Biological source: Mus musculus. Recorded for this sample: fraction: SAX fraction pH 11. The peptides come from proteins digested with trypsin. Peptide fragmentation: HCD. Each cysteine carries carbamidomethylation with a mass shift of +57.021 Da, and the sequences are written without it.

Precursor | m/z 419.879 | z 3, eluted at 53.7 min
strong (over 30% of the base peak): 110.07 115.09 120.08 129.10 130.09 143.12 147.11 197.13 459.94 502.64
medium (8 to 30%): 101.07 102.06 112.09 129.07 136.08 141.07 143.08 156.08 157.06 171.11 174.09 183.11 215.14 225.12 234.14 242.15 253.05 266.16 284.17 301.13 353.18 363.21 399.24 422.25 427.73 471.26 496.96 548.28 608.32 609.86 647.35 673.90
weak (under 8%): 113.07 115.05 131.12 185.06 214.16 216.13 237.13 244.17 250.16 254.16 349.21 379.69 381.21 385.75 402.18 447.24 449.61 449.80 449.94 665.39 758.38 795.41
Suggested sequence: NSDGSFRIFSK
Certainty: firm
PTMs: none; Matched intensity: 29%; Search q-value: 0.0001; Order taken from the database: N1-D3, G4-S5, F6-I8
Peak annotations: [(112.09, "imm R-NH3"), (120.08, "imm F"), (129.10, "y1-H2O"), (130.09, "y1-NH3"), (147.11, "y1"), (174.09, "a2"), (185.06, "b2-NH3"), (216.13, "y2-H2O"), (234.14, "y2"), (363.21, "y3-H2O"), (381.21, "y3"), (399.24, "y6²⁺"), (471.26, "y8²⁺")]